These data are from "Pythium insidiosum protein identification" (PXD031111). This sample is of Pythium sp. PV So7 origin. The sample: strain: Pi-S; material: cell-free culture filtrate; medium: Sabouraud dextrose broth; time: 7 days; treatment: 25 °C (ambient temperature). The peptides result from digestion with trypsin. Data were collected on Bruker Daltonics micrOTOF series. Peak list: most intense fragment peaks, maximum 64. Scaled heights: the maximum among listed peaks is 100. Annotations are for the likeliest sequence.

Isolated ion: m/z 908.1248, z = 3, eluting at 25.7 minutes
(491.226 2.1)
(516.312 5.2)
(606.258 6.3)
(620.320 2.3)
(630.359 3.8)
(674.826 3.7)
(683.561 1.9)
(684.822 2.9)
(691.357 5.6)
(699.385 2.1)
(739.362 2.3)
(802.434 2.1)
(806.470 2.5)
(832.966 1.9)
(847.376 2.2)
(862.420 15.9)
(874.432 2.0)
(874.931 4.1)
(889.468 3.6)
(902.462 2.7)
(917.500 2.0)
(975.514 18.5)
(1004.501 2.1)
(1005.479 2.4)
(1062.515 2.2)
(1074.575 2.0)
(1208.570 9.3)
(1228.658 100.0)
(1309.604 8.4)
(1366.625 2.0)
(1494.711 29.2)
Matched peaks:
ion	m/z
y13	1228.658
b14	1494.711
y10	975.514
y9	862.420
b11	1208.570
b12	1309.604
y7	691.357
b5	516.312
b6	630.359
b8	889.468
prec-NH3+++	902.462
y6	620.320
b9	1004.501
b13	1366.625
y11	1074.575
Assignment: LVGFVNC(cam)VDGFTGQPGVINGASDTIGK
Posterior probability: 99%
Alternatives: none
Mods: carbamidomethylation on C7
Chemical formula: C119H188N32O39S
Precursor error: +3.4 ppm
Intensity explained: 83%
Backbone bonds with an ion: 13 of 26
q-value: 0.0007
Precursor neutral mass: 2721.353 Da
Order not fixed by the main ion series: L1-V5, C7-V8, G10-F11, P15-G16, N19-G20, S22-K27